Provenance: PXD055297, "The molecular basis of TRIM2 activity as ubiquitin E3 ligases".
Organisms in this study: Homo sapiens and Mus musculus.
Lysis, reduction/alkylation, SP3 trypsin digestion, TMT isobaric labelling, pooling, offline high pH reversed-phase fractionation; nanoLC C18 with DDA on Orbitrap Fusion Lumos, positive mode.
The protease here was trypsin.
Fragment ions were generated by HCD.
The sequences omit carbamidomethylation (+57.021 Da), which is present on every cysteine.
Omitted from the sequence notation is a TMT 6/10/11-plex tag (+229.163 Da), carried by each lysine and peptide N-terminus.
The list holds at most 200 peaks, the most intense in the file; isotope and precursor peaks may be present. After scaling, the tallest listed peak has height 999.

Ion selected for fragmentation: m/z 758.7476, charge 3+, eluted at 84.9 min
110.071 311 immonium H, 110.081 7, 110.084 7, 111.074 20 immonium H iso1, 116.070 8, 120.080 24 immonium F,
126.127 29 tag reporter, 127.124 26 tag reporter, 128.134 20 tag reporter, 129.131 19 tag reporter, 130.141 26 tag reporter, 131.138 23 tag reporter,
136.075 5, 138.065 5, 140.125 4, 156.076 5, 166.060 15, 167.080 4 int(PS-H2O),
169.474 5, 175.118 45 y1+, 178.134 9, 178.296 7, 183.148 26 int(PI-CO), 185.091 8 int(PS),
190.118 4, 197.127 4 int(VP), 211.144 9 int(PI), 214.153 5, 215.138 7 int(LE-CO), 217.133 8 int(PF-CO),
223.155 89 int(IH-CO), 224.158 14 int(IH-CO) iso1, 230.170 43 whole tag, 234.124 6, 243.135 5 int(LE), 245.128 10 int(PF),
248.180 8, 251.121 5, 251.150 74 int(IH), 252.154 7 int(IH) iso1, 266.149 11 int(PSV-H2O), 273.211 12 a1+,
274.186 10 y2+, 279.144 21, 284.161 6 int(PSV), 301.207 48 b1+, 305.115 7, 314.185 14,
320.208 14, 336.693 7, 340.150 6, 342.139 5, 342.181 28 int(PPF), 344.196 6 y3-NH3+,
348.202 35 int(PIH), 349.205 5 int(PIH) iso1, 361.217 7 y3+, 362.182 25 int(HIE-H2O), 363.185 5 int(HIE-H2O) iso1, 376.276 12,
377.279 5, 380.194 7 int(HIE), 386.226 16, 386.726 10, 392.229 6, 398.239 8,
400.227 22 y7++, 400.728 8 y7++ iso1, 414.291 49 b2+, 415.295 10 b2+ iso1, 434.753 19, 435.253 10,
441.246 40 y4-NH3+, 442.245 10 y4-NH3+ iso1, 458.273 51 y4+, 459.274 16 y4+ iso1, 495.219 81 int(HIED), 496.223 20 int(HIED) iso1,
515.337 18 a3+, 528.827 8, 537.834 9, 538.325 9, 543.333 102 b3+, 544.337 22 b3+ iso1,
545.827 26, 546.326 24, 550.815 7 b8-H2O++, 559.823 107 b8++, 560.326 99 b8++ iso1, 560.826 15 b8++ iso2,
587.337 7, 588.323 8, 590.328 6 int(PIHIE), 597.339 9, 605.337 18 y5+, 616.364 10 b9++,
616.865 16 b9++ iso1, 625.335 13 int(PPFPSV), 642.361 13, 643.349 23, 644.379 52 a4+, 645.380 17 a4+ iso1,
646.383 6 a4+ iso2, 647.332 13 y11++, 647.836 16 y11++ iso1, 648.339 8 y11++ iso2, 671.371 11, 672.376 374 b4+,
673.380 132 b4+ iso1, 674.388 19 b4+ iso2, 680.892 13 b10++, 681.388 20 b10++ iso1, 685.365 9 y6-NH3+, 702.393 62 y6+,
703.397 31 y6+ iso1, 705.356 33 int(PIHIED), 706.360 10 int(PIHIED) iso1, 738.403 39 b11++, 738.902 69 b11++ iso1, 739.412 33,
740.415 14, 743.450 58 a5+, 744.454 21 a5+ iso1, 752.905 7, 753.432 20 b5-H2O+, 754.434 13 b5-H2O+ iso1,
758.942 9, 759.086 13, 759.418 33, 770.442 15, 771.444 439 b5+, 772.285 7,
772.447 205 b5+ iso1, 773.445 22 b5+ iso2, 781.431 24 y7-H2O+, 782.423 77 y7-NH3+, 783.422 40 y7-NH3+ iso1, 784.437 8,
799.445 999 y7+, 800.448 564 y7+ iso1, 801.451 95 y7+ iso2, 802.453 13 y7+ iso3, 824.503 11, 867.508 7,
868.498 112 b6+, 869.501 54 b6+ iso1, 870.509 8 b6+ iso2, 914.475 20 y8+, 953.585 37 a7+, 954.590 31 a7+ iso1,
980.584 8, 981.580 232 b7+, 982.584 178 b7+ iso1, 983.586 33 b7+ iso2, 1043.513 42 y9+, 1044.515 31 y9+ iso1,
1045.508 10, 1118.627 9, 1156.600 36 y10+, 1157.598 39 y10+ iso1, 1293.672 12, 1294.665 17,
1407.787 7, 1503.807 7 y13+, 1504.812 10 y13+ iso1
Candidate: ALEEVPIHIEDPPFPSVR (prob. 99%)
Modified residues: only the fixed ones
Error: -2.2 ppm
Bonds covered: 17 of 17
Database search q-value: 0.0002
Measured neutral mass: 2273.221 Da